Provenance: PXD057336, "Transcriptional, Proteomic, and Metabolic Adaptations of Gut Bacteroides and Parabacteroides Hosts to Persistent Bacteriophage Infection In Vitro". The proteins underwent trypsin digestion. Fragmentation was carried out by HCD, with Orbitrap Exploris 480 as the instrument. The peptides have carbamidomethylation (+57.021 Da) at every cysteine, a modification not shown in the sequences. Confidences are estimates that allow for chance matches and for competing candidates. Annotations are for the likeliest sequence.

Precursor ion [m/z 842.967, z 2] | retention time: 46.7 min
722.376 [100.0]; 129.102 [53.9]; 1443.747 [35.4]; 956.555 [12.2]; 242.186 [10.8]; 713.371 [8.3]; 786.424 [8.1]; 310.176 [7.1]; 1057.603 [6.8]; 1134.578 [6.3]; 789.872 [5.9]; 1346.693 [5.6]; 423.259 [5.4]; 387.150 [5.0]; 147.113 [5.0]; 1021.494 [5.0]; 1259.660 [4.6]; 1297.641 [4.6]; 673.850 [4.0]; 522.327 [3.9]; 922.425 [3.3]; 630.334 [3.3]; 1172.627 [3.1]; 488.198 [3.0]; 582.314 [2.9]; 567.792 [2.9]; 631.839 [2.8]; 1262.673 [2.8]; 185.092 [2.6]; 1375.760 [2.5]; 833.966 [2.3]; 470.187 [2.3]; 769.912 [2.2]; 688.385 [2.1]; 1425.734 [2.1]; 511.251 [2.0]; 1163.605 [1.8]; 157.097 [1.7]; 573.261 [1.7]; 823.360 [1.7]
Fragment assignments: y1-H2O+ at 129.102, y1+ at 147.113, int(PS-CO) at 157.097, int(PS) at 185.092, b2+ at 242.186, y2+ at 310.176, int(PSSD) at 387.150, y3+ at 423.259, int(PSSDT) at 488.198, y4+ at 522.327, y11++ at 630.334, b12++ at 631.839, y12++ at 673.850, b13++ at 688.385, y13-H2O++ at 713.371, y13++ at 722.376, b14++ at 769.912, y14++ at 786.424, parent-H2O++ at 833.966, y8+ at 956.555, y9+ at 1057.603, b11+ at 1163.605, y10+ at 1172.627, y11+ at 1259.660, b12+ at 1262.673, y12+ at 1346.693, b13+ at 1375.760, y13-H2O+ at 1425.734, y13+ at 1443.747
Peptide matches: {"LKPSSDTPTHVVLYK": 0.99}
Modifications: none
Formula: C77H125N19O23
Bonds covered: 11 of 14
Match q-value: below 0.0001
Measured neutral mass: 1683.919 Da